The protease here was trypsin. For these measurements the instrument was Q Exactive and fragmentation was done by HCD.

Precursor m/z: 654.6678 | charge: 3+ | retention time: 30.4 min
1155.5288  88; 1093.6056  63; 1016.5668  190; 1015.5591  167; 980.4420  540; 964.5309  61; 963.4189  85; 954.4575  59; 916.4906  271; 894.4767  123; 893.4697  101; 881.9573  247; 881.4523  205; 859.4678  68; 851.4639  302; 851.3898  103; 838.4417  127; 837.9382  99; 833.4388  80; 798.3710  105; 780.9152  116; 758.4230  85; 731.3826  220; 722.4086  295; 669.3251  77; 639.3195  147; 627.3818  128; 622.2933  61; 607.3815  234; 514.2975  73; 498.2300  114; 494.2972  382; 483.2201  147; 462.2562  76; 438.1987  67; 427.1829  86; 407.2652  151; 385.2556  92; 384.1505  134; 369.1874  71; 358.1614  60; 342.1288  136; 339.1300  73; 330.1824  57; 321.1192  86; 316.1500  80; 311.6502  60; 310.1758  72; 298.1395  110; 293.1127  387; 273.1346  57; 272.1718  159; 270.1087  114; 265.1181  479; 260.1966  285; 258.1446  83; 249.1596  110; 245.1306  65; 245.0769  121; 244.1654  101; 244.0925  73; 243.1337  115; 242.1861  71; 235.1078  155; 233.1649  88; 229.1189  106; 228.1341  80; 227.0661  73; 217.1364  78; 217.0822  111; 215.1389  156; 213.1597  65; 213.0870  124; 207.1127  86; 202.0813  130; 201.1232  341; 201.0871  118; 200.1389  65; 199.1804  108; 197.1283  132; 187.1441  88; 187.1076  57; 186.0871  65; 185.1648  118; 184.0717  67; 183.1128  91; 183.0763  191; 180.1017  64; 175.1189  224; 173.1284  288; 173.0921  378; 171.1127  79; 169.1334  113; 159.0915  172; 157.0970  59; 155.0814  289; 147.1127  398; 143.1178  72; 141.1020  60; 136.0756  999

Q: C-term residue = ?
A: Lysine (K)

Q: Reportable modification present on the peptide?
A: None.

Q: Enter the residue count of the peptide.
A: Residues: 17.

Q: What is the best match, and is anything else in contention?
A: EASNVRPDEIEDISFLK (confidence 99%)

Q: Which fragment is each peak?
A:
  980.4420 b9-H2O
  147.1127 y1
  494.2972 y4
  173.0921 a2
  722.4086 y6
  260.1966 y2
  881.9573 y15 2+ isotope
  607.3815 y5
  731.3826 y12 2+
  881.4523 y15 2+
  183.0763 b2-H2O
  407.2652 y3
  639.3195 b6-H2O
  483.2201 b5-H2O
  342.1288 PDE internal
  384.1505 b4-H2O
  838.4417 y14 2+ isotope
  201.0871 b2
  780.9152 y13 2+
  270.1087 b3-H2O
  498.2300 RPDE internal
  298.1395 DIS-H2O internal
  837.9382 y14 2+
  833.4388 y7-H2O
  316.1500 DIS internal
  369.1874 RPD internal
  242.1861 y2-H2O
  964.5309 y8
  358.1614 DEI internal
Probable second peptide in the scan: YEVGTMIEIPR [z=2] - y1 175.1189, y2 272.1718, b2 293.1127, y3 385.2556, y4 514.2975, y5 627.3818, y6 758.4230, y7 859.4678, y8 916.4906, y9 1015.5591